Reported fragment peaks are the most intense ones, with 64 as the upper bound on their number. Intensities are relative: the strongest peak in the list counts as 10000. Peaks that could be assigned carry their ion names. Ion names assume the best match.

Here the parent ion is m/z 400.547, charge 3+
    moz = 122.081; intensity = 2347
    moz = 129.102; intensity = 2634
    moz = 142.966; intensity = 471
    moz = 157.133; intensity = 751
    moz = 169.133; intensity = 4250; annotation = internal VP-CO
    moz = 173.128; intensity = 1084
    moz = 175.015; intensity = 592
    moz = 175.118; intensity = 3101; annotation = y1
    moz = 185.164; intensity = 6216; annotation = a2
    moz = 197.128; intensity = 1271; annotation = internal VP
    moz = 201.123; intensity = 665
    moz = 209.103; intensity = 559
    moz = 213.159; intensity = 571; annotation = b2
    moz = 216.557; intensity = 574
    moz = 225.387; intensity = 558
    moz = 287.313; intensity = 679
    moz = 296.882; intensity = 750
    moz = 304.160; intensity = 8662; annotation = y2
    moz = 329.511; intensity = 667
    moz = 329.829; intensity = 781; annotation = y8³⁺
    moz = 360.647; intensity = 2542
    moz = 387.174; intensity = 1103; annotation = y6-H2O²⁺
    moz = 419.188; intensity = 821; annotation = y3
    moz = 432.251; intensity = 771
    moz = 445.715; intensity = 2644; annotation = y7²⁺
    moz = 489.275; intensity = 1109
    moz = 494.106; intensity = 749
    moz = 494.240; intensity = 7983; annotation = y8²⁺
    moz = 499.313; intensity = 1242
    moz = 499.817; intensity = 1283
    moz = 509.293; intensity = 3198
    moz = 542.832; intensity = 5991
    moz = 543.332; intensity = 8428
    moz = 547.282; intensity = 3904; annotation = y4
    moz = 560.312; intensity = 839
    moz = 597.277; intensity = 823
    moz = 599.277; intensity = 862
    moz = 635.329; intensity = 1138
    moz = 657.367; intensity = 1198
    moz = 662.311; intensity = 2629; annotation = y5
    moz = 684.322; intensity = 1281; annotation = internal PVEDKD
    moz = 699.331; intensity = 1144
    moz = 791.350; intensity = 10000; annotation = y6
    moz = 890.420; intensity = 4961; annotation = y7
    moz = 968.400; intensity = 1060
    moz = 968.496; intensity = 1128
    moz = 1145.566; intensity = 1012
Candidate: IVPVEDKDER - high
Modified residues: none
Elemental formula: C51H86N14O19
Matched intensity: 56%
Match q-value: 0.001
Organism: Spironucleus salmonicida
Precursor neutral mass: 1198.619 Da
Order not fixed by the main ion series: I1-V2

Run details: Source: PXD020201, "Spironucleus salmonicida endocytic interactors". The specimen is from Spironucleus salmonicida. The study looks at the endocytic system of Giardia lamblia and related metamonads, including clathrin heavy chain (CHC) and light chain across lineages. For Spironucleus salmonicida, HA-tagged CHC interactors were identified by native (non-cross-linked) co-immunoprecipitation, with co-IPs from non-transgenic wild-type parasites as controls. Recorded for this sample: extract: native anti-HA co-immunoprecipitation eluate. Enzyme: trypsin. For these measurements the instrument was Orbitrap Fusion Lumos.